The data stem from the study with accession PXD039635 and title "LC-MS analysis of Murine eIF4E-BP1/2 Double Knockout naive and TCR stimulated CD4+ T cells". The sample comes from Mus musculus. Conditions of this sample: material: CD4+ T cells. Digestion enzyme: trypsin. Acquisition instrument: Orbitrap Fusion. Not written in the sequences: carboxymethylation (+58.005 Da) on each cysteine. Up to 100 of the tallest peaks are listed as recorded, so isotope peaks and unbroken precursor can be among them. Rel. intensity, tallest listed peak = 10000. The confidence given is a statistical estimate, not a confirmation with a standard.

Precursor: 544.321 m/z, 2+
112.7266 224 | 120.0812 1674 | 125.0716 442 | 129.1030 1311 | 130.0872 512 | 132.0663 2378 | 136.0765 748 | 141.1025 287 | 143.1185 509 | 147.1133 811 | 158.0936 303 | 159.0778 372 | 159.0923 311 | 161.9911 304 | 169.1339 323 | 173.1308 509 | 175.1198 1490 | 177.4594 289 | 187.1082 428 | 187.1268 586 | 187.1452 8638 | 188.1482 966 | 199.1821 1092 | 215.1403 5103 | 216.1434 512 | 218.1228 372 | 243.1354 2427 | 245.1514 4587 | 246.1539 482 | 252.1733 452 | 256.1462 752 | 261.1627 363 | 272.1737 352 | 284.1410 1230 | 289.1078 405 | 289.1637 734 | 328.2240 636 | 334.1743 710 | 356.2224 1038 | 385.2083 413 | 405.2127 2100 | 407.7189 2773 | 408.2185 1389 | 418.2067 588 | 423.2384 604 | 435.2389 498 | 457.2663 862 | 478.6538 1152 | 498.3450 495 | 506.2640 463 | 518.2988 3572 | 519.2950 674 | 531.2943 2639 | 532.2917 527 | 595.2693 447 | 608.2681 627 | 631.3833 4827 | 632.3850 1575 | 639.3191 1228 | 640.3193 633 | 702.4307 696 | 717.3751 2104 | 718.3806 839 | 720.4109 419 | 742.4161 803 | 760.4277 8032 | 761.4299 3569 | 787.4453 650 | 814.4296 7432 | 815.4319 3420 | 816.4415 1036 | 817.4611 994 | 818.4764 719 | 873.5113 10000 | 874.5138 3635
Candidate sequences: {"TIIPAKTSEK": 0.80}
Precursor neutral mass: 1086.627 Da
Assignments: 873.51 y8, 187.15 a2, 760.43 y7, 215.14 b2, 874.51 y8+i, 761.43 y7+i, 129.10 y1-H2O, 188.15 a2+i, 147.11 y1, 742.42 y7-H2O, 328.22 b3, 130.09 y1-NH3, 216.14 b2+i